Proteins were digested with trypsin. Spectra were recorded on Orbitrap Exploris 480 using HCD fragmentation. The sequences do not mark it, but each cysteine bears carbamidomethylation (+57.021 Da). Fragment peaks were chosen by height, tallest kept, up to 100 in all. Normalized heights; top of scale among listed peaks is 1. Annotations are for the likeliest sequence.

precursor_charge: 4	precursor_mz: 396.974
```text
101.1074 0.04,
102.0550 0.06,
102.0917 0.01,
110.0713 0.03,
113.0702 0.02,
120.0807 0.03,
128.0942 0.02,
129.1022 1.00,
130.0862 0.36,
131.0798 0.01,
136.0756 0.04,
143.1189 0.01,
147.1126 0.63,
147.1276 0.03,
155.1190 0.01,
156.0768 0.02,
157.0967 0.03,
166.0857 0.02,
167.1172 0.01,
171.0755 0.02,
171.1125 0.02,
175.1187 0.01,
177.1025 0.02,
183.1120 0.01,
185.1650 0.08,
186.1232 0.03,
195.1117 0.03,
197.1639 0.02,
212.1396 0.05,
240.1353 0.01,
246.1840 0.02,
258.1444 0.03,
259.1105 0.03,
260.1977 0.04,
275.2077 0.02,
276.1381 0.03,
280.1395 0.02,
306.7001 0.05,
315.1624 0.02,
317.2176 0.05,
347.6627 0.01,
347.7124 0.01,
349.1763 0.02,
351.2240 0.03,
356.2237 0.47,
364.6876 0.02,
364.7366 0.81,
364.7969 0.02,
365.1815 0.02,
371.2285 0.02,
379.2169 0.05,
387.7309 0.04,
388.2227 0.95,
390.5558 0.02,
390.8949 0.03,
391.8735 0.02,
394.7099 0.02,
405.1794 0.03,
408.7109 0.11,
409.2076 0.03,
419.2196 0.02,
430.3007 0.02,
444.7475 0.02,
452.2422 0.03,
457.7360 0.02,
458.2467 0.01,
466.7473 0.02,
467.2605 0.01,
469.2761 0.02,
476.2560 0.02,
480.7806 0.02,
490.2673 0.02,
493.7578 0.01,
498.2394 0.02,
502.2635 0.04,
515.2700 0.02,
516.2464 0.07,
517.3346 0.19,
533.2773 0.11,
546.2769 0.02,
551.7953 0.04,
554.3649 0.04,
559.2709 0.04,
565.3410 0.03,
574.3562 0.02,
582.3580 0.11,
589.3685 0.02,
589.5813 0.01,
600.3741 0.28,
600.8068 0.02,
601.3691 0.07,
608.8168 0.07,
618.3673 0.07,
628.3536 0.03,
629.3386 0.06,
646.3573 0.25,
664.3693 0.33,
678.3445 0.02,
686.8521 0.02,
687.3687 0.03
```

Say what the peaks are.
y_1 +K 147.1126; y_2 +K 275.2077; y_5 +ENQ 646.3573; y_6^2 +K 387.7309; y_7^2 +N 444.7475; y_8^2 +D 502.2635; y_9^2 +V 551.7953; y_10^2 +N 608.8168; y_12^2 +GV 686.8521; y_12^3 458.2467; b_6 582.3580; y_1-H2O 129.1022; y_1-NH3 130.0862; y_5-H2O 628.3536; y_5-NH3^2 315.1624; y_6-NH3^2 379.2169; y_8-NH3^2 493.7578; y_12-NH3^2 678.3445; b_6-NH3 565.3410; a_2 185.1650; a_6 554.3649; immonium K 101.1074; immonium E 102.0550

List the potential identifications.
VIGVNVDNKENQKK (high)
Probably co-isolated: KM[Oxidation]SLGIK (2+), giving y_2 260.1977; b_2 276.1381; y_3 317.2176; y_4 430.3007; b_4 476.2560; y_5 517.3346; b_5 533.2773; y_6 664.3693